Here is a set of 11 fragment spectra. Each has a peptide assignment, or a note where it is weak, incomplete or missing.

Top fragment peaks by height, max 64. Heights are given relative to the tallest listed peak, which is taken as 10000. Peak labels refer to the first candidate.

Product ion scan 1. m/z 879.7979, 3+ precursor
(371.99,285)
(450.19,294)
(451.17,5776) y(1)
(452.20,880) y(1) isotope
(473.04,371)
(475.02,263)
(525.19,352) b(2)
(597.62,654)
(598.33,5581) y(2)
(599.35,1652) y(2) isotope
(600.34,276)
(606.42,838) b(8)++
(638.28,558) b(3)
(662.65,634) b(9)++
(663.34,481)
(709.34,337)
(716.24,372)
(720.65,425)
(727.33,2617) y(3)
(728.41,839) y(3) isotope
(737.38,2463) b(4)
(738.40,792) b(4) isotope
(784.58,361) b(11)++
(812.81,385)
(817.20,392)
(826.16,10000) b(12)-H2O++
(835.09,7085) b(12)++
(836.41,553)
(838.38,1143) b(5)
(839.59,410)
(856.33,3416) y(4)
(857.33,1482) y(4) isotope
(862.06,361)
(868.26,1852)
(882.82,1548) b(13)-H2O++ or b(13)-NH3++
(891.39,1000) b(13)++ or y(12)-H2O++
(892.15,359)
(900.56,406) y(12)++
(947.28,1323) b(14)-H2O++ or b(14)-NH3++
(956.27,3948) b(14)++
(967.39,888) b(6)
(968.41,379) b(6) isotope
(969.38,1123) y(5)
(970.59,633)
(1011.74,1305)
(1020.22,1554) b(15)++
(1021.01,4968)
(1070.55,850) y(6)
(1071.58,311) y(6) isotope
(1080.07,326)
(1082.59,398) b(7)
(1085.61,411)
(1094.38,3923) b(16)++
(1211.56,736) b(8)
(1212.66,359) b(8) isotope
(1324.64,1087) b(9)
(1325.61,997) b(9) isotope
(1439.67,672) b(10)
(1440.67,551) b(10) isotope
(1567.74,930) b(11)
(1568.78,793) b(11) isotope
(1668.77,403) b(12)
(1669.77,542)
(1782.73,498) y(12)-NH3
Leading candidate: [TMTpro]-GYLVTQ[Deamidated]DELDQTLEEFK[TMTpro]
ID confidence: very likely
Monoisotopic mass: 2636.3718 Da; Mass error: +0.0 ppm; Neutral mass: 2636.372 Da; Order taken from the database: G1-Y2

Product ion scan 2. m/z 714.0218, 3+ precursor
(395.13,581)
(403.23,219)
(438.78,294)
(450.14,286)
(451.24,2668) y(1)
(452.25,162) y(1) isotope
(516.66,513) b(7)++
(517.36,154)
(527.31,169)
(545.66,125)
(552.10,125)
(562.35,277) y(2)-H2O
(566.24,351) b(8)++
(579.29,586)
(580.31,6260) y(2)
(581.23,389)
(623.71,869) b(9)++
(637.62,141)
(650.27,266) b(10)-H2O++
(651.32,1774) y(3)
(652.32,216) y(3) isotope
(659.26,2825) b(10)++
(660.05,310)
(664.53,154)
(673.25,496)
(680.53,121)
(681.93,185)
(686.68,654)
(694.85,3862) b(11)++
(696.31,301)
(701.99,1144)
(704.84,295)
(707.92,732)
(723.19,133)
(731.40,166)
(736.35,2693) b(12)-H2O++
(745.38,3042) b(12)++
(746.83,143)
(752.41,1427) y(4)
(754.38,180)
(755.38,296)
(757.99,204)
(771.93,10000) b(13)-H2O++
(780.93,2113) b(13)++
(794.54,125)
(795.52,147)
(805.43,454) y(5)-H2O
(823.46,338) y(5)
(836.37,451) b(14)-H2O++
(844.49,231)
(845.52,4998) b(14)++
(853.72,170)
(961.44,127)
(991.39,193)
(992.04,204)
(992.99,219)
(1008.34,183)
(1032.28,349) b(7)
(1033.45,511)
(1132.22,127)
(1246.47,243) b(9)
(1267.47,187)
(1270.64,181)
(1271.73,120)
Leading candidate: [TMTpro]-GETTTEAVDAATAEK[TMTpro] plus a calcium ion in place of two protons (+37.947 Da), site not determined
ID confidence: very likely
Neutral mass: 2139.044 Da

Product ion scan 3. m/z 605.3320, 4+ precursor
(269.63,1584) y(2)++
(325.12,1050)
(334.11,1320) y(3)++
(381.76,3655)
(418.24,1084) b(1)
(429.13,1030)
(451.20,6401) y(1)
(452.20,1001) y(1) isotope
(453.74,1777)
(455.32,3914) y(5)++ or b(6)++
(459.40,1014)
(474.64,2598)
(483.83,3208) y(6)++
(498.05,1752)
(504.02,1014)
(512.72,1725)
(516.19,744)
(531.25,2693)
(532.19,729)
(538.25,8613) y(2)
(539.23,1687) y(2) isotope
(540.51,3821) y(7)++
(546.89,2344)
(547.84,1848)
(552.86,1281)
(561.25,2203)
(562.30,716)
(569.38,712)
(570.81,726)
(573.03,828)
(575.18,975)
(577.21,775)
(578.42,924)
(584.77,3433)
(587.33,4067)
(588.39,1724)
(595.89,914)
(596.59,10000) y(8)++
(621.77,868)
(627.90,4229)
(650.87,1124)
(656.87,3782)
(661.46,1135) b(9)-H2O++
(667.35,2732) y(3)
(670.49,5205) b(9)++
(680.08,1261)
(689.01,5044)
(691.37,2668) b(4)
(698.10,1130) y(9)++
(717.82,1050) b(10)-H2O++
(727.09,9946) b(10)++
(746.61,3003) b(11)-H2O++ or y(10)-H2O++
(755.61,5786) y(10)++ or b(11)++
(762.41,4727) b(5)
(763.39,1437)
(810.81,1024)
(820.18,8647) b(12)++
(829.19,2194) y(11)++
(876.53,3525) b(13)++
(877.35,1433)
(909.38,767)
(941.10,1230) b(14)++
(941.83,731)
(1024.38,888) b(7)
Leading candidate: [TMTpro]-LSGEAFDW[Oxidation]LLGEIESK[TMTpro]
ID confidence: likely
Neutral mass: 2417.299 Da

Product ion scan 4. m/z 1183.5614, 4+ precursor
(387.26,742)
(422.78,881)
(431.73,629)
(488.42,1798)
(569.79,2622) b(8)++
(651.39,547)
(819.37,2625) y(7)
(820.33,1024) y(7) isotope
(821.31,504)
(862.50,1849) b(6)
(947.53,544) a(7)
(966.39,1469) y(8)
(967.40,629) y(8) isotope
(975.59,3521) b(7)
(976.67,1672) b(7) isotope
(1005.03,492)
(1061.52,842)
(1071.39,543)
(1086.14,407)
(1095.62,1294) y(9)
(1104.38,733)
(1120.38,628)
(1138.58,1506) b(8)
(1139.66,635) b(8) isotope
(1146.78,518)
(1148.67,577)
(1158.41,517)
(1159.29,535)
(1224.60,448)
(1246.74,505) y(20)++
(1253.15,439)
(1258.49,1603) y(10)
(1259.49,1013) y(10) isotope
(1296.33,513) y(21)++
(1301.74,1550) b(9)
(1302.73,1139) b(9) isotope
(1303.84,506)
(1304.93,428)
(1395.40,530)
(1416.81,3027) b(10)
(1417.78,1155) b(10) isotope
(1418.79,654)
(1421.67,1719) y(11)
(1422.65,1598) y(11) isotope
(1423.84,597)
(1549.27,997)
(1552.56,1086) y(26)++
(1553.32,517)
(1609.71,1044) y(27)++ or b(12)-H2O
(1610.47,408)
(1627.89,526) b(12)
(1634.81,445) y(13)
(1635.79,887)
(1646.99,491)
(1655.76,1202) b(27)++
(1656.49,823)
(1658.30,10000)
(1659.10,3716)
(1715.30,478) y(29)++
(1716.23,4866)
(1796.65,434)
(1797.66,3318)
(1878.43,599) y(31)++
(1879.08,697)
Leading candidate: [TMTpro]-VTANTAIYYDPNPQSTVVAEDQEWVNVYYEM[Oxidation]PDFDVAR selected as M+1
ID confidence: toss-up
Alternative assignments: [TMTpro]-VTANTAIYYDPNPQ[Deamidated]STVVAEDQEWVNVYYEM[Oxidation]PDFDVAR (long shot); [TMTpro]-VTANTAIYYDPNPQSTVVAEDQ[Deamidated]EWVNVYYEM[Oxidation]PDFDVAR (long shot)
Neutral mass: 4730.216 Da (M+1 peak)

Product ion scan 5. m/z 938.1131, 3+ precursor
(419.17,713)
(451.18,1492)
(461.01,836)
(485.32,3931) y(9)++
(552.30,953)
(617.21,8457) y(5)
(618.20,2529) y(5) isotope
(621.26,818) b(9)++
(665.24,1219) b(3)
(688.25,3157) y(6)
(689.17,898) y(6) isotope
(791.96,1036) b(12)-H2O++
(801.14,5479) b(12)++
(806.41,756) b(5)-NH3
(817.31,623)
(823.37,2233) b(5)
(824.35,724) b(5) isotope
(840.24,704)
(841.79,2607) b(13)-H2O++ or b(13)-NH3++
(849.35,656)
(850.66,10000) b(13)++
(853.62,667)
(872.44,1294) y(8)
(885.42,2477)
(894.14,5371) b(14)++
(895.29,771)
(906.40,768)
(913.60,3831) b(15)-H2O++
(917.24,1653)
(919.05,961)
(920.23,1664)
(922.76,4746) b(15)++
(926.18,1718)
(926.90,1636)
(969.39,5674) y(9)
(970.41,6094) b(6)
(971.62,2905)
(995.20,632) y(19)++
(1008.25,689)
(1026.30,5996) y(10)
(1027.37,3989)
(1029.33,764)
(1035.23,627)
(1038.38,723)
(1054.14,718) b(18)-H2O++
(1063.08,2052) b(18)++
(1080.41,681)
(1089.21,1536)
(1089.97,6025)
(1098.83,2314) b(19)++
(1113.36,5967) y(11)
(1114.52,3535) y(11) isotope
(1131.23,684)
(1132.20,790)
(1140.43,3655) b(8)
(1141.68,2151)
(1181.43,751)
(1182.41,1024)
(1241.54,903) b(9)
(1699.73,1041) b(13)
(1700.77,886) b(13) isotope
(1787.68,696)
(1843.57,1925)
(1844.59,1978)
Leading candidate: [TMTpro]-NVM[Oxidation]SAFGLTDDQ[Deamidated]VSGPPSAPTEDR
ID confidence: very likely
Monoisotopic mass: 2811.3194 Da; Mass error: -0.7 ppm; Neutral mass: 2811.317 Da; Order taken from the database: N1-M3, S4-A5, G7-L8, D10-Q12, P17-S18, P20-R24

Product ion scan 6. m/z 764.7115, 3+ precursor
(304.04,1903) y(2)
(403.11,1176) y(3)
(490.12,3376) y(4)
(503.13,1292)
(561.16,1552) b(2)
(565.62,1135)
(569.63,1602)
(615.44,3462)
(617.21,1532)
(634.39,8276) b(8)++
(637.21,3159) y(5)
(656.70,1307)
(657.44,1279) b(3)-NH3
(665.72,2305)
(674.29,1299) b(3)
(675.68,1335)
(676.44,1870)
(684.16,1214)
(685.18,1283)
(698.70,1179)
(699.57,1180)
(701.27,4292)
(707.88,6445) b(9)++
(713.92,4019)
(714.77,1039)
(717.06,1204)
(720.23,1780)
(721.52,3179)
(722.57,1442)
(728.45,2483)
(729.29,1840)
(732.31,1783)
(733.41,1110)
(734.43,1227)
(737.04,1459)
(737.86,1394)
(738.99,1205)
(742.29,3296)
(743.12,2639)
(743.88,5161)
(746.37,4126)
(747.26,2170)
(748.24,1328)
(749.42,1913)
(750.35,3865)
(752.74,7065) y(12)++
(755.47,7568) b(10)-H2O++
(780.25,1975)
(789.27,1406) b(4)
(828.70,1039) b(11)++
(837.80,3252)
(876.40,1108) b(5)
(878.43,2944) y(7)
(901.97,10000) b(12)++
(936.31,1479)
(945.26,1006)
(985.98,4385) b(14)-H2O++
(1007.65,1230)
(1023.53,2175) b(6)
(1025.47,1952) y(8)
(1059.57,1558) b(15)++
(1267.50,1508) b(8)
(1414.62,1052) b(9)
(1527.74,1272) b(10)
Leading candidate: [TMTpro]-QQLDSFDEFIQM[Oxidation]SVQ[Deamidated]R
ID confidence: near certain
Monoisotopic mass: 2291.1065 Da; Mass error: +2.7 ppm; Neutral mass: 2291.113 Da; Order taken from the database: Q1-Q2, D7-E8

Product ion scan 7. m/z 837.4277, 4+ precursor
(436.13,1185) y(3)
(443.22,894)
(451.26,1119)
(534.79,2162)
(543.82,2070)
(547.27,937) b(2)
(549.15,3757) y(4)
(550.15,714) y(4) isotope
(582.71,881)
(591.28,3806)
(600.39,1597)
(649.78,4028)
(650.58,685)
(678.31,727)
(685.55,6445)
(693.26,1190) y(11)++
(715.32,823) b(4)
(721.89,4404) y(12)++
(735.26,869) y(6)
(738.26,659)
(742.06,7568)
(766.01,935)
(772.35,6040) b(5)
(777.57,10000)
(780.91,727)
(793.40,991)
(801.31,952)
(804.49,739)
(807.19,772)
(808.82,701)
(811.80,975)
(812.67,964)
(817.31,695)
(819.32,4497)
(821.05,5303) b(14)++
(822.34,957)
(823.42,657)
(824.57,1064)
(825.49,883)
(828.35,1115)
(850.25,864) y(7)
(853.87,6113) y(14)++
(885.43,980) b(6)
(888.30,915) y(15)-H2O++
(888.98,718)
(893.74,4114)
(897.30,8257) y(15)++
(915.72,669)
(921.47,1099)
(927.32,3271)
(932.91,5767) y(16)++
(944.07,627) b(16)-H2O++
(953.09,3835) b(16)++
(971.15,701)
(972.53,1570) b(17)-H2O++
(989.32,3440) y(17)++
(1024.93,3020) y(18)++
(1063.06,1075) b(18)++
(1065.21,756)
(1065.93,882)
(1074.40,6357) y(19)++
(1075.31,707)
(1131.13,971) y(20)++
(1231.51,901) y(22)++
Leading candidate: [TMTpro]-ELPAGINSIVAIASYTGYNQ[Deamidated]EDSVIM[Oxidation]NR
ID confidence: toss-up
Alternative assignments: [TMTpro]-ELPAGINSIVAIASYTGYN[Deamidated]QEDSVIM[Oxidation]NR (long shot)
Neutral mass: 3345.682 Da

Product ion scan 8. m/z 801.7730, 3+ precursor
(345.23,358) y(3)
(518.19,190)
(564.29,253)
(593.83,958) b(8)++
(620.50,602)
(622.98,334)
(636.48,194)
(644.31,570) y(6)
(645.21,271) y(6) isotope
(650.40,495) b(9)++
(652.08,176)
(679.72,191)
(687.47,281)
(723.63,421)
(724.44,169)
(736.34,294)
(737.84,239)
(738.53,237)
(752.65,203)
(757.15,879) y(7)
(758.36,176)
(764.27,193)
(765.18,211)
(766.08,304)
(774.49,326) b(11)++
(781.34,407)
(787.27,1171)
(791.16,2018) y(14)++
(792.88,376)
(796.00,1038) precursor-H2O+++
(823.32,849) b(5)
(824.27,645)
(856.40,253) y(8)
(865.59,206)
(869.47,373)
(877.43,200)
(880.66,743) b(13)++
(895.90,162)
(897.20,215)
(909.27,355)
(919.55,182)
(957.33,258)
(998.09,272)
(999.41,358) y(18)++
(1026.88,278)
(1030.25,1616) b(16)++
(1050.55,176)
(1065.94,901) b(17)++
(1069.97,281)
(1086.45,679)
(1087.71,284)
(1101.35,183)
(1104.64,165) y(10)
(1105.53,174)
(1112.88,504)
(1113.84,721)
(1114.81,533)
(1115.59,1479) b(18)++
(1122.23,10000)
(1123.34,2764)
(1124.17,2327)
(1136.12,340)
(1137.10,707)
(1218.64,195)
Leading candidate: [TMTpro]-TTSNDIVEIFTVLGIEAVR + a sodium ion in place of a proton (+21.982 Da) (site open)
ID confidence: toss-up
Neutral mass: 2402.297 Da

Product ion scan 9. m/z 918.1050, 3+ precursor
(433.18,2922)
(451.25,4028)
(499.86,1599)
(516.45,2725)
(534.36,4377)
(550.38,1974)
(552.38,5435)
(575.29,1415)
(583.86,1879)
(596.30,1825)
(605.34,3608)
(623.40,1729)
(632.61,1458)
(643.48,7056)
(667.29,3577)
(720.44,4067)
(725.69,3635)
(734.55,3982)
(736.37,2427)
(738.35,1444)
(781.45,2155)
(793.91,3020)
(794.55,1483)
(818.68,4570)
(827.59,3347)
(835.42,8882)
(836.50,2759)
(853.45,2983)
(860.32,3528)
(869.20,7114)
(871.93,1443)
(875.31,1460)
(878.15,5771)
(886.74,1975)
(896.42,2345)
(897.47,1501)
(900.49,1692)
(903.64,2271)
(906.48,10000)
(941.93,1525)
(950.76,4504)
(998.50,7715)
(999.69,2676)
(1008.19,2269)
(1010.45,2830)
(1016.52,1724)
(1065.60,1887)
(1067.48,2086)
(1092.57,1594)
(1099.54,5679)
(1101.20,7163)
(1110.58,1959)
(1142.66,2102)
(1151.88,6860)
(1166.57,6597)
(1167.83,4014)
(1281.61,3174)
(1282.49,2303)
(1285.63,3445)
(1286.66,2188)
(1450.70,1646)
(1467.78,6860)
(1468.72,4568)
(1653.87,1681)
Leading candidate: no confident match
Neutral mass: 2751.293 Da

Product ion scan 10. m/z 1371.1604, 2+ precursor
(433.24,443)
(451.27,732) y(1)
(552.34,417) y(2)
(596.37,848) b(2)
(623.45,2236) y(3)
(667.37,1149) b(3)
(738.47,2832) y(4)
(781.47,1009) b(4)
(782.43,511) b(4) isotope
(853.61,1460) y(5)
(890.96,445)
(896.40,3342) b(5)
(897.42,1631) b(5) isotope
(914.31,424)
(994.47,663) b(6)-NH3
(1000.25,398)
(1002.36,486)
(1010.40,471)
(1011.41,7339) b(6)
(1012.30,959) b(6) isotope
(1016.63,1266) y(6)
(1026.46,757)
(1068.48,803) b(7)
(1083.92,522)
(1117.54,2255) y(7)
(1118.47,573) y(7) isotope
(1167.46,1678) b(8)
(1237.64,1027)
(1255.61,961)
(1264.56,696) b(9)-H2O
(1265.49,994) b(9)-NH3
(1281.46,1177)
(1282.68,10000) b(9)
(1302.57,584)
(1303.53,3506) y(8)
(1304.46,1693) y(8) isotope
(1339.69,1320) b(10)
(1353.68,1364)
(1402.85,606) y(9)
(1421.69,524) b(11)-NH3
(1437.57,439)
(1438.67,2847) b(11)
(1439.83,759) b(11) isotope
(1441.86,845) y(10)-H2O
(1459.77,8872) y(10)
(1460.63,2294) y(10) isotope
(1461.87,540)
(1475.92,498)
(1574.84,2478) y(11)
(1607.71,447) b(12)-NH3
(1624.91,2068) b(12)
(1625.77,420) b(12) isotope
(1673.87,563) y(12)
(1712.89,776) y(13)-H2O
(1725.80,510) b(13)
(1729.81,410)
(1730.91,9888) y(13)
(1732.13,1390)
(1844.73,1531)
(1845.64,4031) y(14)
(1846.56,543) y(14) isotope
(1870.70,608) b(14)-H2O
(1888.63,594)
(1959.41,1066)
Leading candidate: [TMTpro]-QYANDN[Deamidated]GVDGVWTYDDATK[TMTpro]
ID confidence: very likely
Alternative assignments: [TMTpro]-QYAN[Deamidated]DNGVDGVWTYDDATK[TMTpro] (long shot)
Monoisotopic mass: 2740.3113 Da; Mass error: -1.9 ppm; Neutral mass: 2740.306 Da; Order taken from the database: Q1-Y2

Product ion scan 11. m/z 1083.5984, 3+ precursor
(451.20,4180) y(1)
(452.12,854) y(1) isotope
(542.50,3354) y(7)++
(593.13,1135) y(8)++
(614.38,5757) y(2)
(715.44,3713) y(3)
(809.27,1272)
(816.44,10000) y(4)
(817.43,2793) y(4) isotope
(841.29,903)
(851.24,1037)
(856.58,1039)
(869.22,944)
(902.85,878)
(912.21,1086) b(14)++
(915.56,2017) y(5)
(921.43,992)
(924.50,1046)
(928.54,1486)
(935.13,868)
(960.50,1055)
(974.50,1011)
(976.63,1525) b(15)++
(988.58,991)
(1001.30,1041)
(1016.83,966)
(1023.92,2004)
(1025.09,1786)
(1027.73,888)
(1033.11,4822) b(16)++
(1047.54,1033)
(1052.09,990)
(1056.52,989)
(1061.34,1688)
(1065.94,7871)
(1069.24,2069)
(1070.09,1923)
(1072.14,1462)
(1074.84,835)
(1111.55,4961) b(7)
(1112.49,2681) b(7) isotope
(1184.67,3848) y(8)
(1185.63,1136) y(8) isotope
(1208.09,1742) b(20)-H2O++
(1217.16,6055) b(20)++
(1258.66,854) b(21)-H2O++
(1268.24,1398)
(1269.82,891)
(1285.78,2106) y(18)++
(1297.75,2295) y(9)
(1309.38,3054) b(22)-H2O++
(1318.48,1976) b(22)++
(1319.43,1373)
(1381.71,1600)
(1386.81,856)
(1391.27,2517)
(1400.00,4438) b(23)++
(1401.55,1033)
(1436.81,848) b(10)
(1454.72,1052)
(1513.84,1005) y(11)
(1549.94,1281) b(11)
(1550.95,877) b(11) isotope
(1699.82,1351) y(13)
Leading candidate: TFTVTEK[TMTpro]PEVIDASELTPAVTTYK[TMTpro]
ID confidence: near certain
Monoisotopic mass: 3247.7725 Da; Mass error: +0.3 ppm; Neutral mass: 3247.773 Da; Order taken from the database: T1-E6, P8-V10, D12-A13, P18-A19

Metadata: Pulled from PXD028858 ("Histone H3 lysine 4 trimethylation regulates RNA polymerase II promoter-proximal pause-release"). Source species: Mus musculus. Sample conditions: strain: E14 embryonic stem cells, DPY30-mAID; material: cells; extract: immunoprecipitate; mixed conditions: vehicle (DMSO) 0 h and auxin 8 h; anti-RNA polymerase II and IgG control pull-downs. For digestion, trypsin was used. Run on Orbitrap Fusion Lumos, fragmented with CID. Fragment m/z values are accurate only to about 0.5.